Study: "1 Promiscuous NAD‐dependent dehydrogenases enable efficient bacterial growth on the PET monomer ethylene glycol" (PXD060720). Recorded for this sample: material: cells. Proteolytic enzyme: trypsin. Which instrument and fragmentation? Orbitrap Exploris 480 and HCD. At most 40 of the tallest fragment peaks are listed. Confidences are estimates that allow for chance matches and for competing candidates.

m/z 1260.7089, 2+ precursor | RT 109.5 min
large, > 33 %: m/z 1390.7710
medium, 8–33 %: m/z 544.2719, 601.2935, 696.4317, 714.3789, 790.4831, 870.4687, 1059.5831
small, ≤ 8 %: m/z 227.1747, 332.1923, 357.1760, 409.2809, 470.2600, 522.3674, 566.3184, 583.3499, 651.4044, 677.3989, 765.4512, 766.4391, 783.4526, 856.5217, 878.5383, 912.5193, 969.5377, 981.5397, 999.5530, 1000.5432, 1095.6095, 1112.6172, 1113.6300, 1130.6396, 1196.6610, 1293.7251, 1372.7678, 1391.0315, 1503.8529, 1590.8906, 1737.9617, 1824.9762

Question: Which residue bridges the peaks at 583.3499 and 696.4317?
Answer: The residue mass of leucine or isoleucine (L/I) is 113.0841, which matches the gap of 113.0818.

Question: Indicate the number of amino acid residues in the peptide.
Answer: 26 residues in total.

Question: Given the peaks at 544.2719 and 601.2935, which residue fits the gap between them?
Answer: They sit 57.0216 apart, and that matches glycine (G) (residue mass 57.0215).

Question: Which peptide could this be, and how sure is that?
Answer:
- LLIENLSFSLPPGGIVGVIGPN(deam)GAGK	almost certain

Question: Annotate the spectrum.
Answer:
227.1747,b2
332.1923,y4
357.1760,int(IEN)
470.2600,int(LIEN)
544.2719,y6
566.3184,b5-NH3
583.3499,b5
601.2935,y7
696.4317,b6
714.3789,y8
765.4512,b7-H2O
766.4391,b7-NH3
783.4526,b7
870.4687,y10
912.5193,b8-H2O
969.5377,y11
999.5530,b9-H2O
1000.5432,b9-NH3
1112.6172,b10-H2O
1113.6300,b10-NH3
1130.6396,b10
1196.6610,y14
1293.7251,y15
1390.7710,y16
1503.8529,y17
1590.8906,y18
1737.9617,y19
1824.9762,y20

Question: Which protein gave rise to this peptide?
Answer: Energy-dependent translational throttle protein EttA (ettA, A1B3K6), residues 333 to 358.